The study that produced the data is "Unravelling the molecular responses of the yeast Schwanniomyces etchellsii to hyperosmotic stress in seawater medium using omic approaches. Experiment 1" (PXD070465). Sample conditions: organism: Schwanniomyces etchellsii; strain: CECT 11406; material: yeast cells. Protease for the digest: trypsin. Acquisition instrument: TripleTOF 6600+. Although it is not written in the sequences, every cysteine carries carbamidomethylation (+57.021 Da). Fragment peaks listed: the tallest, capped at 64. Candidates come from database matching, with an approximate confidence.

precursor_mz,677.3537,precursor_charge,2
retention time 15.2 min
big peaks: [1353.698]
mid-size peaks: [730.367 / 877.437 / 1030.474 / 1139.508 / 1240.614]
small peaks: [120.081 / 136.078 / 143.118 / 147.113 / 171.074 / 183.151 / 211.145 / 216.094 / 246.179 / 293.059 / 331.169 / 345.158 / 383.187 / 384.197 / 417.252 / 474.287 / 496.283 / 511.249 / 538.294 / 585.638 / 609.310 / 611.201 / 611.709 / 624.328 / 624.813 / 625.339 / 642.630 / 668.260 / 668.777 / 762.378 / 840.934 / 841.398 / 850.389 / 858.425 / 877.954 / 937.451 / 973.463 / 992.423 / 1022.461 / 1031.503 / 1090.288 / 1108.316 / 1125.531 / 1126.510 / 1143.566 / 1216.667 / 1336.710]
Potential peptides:
1) IPIGDQPTDIER [firm]
Calculated mass: 1352.6936 Da
Error: -0.6 ppm
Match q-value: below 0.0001
Order not fixed by the main ion series: P7-D9, I10-R12
Peak labels:
mz,ion
183.151,a2
211.145,b2
417.252,y3
496.283,b5
511.249,internal-PIGDQ
624.328,b6
730.367,y6
841.398,y7-17
858.425,y7
937.451,b9
973.463,y8
1030.474,y9
1125.531,y10-18
1143.566,y10
1240.614,y11
1353.698,p